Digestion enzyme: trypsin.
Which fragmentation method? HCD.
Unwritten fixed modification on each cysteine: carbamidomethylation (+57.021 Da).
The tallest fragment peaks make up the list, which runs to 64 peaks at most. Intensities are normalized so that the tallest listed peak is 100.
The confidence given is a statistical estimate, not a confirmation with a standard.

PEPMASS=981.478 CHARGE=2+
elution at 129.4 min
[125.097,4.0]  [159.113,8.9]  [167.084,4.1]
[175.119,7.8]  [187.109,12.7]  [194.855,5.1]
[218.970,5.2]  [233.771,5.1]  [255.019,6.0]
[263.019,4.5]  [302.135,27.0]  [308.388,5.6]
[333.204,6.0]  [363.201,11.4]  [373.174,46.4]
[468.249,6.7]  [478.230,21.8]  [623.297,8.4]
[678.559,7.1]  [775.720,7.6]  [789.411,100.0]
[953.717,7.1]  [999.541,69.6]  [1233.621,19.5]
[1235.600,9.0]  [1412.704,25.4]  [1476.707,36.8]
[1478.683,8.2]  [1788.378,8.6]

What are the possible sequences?
SVDAIGGESM(+15.99)PIPTIDTSR - very strong, 99%

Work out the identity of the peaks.
ion	m/z
y7+	789.411
y9+	999.541
b4+	373.174
y14+	1476.707
b3+	302.135
y14-CH4SO+	1412.704
y4+	478.230
y11+	1233.621
b2+	187.109
y3+	363.201
a2+	159.113
y1+	175.119
b5-H2O+	468.249